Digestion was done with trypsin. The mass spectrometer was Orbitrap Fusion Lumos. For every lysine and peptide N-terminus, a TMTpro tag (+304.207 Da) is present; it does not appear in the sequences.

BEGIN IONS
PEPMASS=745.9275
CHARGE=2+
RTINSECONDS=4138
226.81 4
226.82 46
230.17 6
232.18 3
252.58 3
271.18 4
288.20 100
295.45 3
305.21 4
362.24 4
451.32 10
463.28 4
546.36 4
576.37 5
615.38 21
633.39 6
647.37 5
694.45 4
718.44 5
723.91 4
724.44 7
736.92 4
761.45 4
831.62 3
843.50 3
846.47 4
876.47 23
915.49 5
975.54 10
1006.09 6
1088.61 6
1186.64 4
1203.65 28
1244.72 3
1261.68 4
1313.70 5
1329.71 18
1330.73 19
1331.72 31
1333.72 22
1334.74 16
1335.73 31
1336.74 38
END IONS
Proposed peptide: GTLGQDVIDIR - secure
Mods: only the fixed ones
Monoisotopic mass: 1489.8425 Da
Error: -1.4 ppm
Explained intensity: 41%
Bond coverage: 8 of 10
Measured neutral mass: 1489.840 Da
Order not shown by the fragments: I8-D9, I10-R11
Ions assigned: {"y2": 288.20, "b9": 1203.65, "b6": 876.47, "y5": 615.38, "b7": 975.54, "b4": 633.39, "b3": 576.37, "y8": 915.49, "b1": 362.24, "cleaved tag": 305.21, "precursor-H2O^2": 736.92, "y2-NH3": 271.18, "b2": 463.28, "b5": 761.45}